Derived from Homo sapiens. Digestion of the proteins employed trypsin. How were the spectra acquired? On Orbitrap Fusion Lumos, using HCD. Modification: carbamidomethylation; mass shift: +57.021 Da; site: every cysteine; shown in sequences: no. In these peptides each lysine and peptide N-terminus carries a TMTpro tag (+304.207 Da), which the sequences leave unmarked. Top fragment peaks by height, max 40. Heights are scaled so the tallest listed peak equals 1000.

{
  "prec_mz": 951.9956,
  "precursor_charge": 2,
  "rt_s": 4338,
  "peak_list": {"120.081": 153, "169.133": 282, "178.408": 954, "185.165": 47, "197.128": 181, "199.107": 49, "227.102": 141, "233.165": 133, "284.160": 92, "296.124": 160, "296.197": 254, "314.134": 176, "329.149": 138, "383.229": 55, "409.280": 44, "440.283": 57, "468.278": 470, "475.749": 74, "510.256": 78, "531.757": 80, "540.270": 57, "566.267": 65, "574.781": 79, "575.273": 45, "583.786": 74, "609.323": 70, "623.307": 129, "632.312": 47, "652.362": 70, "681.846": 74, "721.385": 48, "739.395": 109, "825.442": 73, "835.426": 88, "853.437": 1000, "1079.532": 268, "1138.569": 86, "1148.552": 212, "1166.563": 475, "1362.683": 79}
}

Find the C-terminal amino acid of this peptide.
Y (tyrosine).

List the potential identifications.
YPSSNPESPVVIFY
Probability: 99%

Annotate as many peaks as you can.
immonium F (120.08); int(PV-CO) (169.13); int(PV) (197.13); int(PE-CO) (199.11); int(PE) (227.10); int(SPV) (284.16); int(PES-H2O) (296.12); int(PVV) (296.20); int(PES) (314.13); y2 (329.15); int(SPVV) (383.23); int(PVVI) (409.28); a1 (440.28); b1 (468.28); int(PESPV) (510.26); int(PESPVV) (609.32); b3 (652.36); b4-H2O (721.39); b4 (739.40); a5 (825.44); b5-H2O (835.43); b5 (853.44); b7 (1079.53); a8 (1138.57); b8-H2O (1148.55); b8 (1166.56); b10 (1362.68)

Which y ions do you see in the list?
y2.

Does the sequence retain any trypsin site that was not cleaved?
Count: 0.